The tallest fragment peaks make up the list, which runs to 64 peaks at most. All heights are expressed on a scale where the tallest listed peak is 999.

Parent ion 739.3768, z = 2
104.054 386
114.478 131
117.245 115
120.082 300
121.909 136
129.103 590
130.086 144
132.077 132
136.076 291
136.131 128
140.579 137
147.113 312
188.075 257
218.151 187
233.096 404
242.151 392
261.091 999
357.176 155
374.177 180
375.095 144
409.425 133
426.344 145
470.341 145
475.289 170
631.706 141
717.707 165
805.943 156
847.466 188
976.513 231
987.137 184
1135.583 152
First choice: MELQEMQLKEAK [50%]; MEIQEMQLKEAK [50%]
These differ only by I and L, which have the same mass.
Precursor neutral mass: 1476.739 Da
Marked peaks (best match): b2 at 261.09; y1-18 at 129.10; a2 at 233.10; internal LQ at 242.15; imm M at 104.05; y1 at 147.11; y8 at 976.51; y7 at 847.47; y2 at 218.15; b3 at 374.18; y4 at 475.29; y1-17 at 130.09

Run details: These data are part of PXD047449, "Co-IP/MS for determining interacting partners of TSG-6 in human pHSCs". This sample is of Homo sapiens origin. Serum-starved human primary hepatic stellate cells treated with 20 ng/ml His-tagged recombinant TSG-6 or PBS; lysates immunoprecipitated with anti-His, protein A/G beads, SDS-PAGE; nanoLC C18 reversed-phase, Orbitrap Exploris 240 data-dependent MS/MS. The sample: material: primary hepatic stellate cells; treatment: recombinant His-tagged TSG-6; time: 2 h; extract: anti-His tag co-immunoprecipitation. Proteins were proteolysed with trypsin. Tandem mass spectra were obtained by HCD.